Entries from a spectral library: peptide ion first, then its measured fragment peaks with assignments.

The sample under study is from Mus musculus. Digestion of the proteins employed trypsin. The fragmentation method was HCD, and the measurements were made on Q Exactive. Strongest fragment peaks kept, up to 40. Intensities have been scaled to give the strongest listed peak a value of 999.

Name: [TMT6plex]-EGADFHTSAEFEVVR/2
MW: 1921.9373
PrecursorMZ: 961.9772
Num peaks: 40
110.072 179 Imm-H
115.087 38
158.093 37 y1-17
175.119 453 y1
175.156 71
186.153 64
188.160 126
230.171 702 tag ion
277.118 37 internal EF
331.218 191 a1
345.197 43
359.213 298 b1
373.258 152 y3
376.276 149
416.234 162 b2
443.717 43
459.276 107 a3
487.273 155 b3
494.241 99 b7(2+)
528.754 41 b8-18(2+)
529.255 95
564.271 86 b9-18(2+)
602.299 999 b4
628.791 71 b10-18(2+)
637.801 186 b10(2+)
649.364 208 y5
689.329 73
749.368 178 b5
775.853 90 b12(2+)
808.407 70
858.431 40 a6
886.434 67 b6
936.479 123 y8
953.473 84
1037.526 76 y9
1174.579 38 y10
1175.590 64
1321.654 211 y11
1564.739 37 y14
1767.811 76
Estimated confidence: high

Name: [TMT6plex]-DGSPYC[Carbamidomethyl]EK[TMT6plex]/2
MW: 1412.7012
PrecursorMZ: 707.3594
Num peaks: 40
110.072 162
158.118 314
175.119 122
176.160 69
186.076 101
186.153 57
188.128 121
188.160 101
199.051 141
230.170 999 tag ion
233.129 61
248.181 67
273.213 157
345.197 427 b1
374.224 63 a2
375.250 66
376.276 386 y1
402.219 213 b2
416.235 75
428.728 129
461.256 385 a3
471.240 74 b3-18
489.251 404 b3
490.320 90
505.319 152 y2
586.304 112 b4
627.294 101
665.350 196 y3
719.391 70
721.372 95 a5
740.378 57
749.367 97 b5
869.420 56
909.395 58 b6
925.466 329 y5
1038.441 58 b7
1069.520 171 y7
1255.585 78
1256.584 239
1258.588 219
Estimated confidence: high